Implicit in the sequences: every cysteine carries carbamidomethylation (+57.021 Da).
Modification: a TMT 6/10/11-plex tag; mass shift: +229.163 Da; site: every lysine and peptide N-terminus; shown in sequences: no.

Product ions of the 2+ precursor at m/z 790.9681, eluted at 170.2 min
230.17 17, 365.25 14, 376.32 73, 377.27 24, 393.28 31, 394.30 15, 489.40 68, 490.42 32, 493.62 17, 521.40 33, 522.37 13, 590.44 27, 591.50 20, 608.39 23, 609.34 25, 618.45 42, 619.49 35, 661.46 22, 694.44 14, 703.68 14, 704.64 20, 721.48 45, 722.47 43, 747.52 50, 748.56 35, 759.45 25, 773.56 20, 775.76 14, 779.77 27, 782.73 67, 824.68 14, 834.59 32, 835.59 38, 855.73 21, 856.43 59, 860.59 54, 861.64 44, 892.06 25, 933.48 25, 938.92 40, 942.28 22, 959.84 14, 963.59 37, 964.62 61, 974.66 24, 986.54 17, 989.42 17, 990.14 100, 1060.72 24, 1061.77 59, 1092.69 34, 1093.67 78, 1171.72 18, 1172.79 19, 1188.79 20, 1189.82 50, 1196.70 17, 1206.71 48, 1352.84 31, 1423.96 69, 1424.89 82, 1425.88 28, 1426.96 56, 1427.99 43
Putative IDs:
1. YQSLLEELK 99%
Theoretical neutral mass: 1579.9227 Da | Mass error: -0.7 ppm | Backbone bonds with an ion: 8 of 8 | From protein: Structural maintenance of chromosomes protein 1B (SMC1B, Q8NDV3) | Residues the ladder does not order: none
Peaks accounted for:
365.25  a1
376.32  y1
377.27  y1 isotope
393.28  b1
489.40  y2
521.40  b2
522.37  b2 isotope
590.44  b3-H2O
608.39  b3
618.45  y3
721.48  b4
747.52  y4
834.59  b5
860.59  y5
963.59  b6
1060.72  y7
1092.69  b7
1171.72  y8-NH3
1188.79  y8

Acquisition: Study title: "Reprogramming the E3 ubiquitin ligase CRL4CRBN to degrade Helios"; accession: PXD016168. organism=Homo sapiens. Recorded for this sample: run type: fraction series; strain: Jurkat; material: cells; health: T-cell acute lymphoblastic leukemia cell line; time: 4 hours; tmt channels: vehicle (DMSO) x3, ALV1 1 µM, ALV2 1 µM; fraction: 17. Proteins were digested with trypsin. Instrument: Orbitrap Fusion Lumos (fragmentation by CID). The fragment scans are low resolution (about ±0.5 m/z).